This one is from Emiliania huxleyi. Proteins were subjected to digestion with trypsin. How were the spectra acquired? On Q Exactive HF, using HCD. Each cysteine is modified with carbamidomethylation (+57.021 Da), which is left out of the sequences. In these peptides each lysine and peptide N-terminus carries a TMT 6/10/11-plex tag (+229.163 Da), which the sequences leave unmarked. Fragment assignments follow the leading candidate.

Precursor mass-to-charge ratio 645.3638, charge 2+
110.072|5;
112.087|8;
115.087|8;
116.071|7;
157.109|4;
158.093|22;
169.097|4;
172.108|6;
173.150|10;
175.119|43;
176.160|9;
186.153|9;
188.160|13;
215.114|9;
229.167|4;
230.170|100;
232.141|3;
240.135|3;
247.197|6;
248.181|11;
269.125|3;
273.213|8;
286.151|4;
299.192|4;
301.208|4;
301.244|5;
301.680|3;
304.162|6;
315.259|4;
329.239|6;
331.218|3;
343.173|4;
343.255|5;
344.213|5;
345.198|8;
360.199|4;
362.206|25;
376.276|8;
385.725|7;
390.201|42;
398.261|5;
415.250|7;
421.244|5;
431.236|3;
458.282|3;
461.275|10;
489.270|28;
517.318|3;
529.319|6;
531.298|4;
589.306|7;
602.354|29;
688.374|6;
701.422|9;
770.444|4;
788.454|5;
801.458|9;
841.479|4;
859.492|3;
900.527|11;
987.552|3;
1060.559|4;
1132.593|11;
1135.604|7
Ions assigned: cleaved tag 230.170, y1 175.119, b1 390.201, b3 602.354, b2 489.270, a1 362.206, y1-NH3 158.093, y10 900.527, a2 461.275, y9 801.458, y2-NH3 215.114, b4 701.422, immonium R-NH3 112.087, y7 589.306, y8 688.374, b5 788.454, y3-NH3 286.151, b5-H2O 770.444, y1-H2O 157.109, y4-NH3 343.173, y4 360.199, b6-H2O 841.479, b6 859.492, y5 431.236, b8 987.552, y2 232.141
Proposed sequence: CVIVSAAGAGR - 99%
Modified residues: only the fixed ones | Chemical formula: C51[13C]4H97N16[15N]O16S | Calculated monoisotopic mass: 1288.7124 Da | Explained intensity: 63% | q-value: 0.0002 | Order not shown by the fragments: none